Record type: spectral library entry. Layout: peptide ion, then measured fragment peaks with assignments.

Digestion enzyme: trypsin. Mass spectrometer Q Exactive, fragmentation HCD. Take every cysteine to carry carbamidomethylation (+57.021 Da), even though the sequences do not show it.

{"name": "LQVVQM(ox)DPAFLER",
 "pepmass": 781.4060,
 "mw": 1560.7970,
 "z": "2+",
 "m_z": [131.118, 136.076, 171.149, 173.129, 175.119, 201.123, 225.123, 228.134, 242.150, 246.155, 300.191, 304.161, 327.203, 341.218, 417.246, 440.287, 446.233, 552.760, 561.768, 564.317, 632.298, 732.404, 746.342, 847.432, 859.427, 930.464, 972.516, 973.510, 994.467, 1058.526, 1105.500, 1122.525, 1157.593, 1174.582, 1179.607, 1221.594, 1256.696, 1260.616, 1261.615, 1320.661],
 "height": [15, 5, 6, 22, 16, 25, 12, 8, 100, 6, 7, 8, 8, 53, 9, 9, 6, 7, 9, 6, 6, 55, 15, 18, 23, 7, 6, 9, 22, 13, 7, 37, 14, 6, 5, 32, 14, 5, 19, 21],
 "ion": ["", "", "", "", "y1", "", "b2-NH3", "internal QV", "b2", "", "", "y2", "internal QVV", "b3", "y3", "b4", "", "y9-H2O++", "y9++", "y4", "", "y6", "", "y7", "", "y8-CH4SO", "", "", "y8", "y9-CH4SO", "y9-NH3", "y9", "y10-CH4SO", "", "", "y10", "", "", "", "y11"]}
Posterior probability: 99%

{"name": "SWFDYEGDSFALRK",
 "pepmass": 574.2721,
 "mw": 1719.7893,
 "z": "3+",
 "m_z": [120.081, 129.102, 130.065, 132.081, 136.076, 147.113, 159.091, 170.060, 175.119, 186.088, 187.087, 235.107, 246.124, 251.102, 263.103, 265.118, 272.176, 274.119, 279.097, 288.203, 293.113, 303.213, 318.146, 426.166, 487.336, 511.766, 571.322, 593.297, 634.412, 650.812, 666.692, 704.412, 715.339, 718.390, 721.436, 724.346, 836.460, 893.482, 1022.526, 1185.589],
 "height": [49, 10, 12, 36, 52, 8, 12, 8, 13, 8, 50, 11, 100, 20, 20, 9, 10, 59, 8, 18, 12, 8, 8, 10, 15, 10, 9, 45, 7, 31, 10, 8, 9, 7, 27, 76, 10, 45, 26, 10],
 "ion": ["imm F", "y1-H2O", "", "", "imm Y", "y1", "imm W", "", "", "", "", "internal SF", "a2", "internal DY-CO", "internal FD", "internal YE-CO", "", "b2", "internal DY", "", "internal YE", "y2", "", "internal FDY", "y4", "y9++", "", "y10++", "", "y11++", "", "y6-NH3", "y12-H2O++", "", "y6", "y12++", "y7", "y8", "y9", "y10"]}
Posterior probability: 99%

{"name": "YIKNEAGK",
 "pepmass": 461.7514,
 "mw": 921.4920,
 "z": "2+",
 "m_z": [70.066, 71.817, 72.082, 84.082, 86.097, 96.877, 110.072, 129.102, 130.086, 136.076, 147.113, 158.093, 175.119, 186.088, 186.124, 204.135, 249.160, 263.114, 275.172, 277.155, 315.168, 323.680, 380.223, 404.214, 438.695, 443.225, 453.241, 453.734, 454.218, 485.729, 500.248, 517.729, 518.258, 576.307, 628.341, 629.336, 646.352, 648.343, 739.376, 759.438],
 "height": [4, 5, 5, 21, 30, 3, 5, 47, 8, 87, 15, 6, 6, 4, 4, 15, 100, 3, 13, 13, 7, 18, 17, 4, 4, 5, 7, 8, 5, 5, 4, 3, 27, 4, 7, 4, 94, 5, 4, 14],
 "ion": ["", "", "", "imm K-NH3", "imm L/I", "", "", "y1-H2O", "y1-NH3", "imm Y", "y1", "", "", "", "y2-H2O", "y2", "a2", "", "y3", "b2", "y6-NH3++", "y6++", "y7++", "y4", "", "internal KNEA", "precursor-NH3++", "", "", "", "y5-H2O", "", "y5", "", "y6-H2O", "", "y6", "", "", "y7"]}
Posterior probability: 90%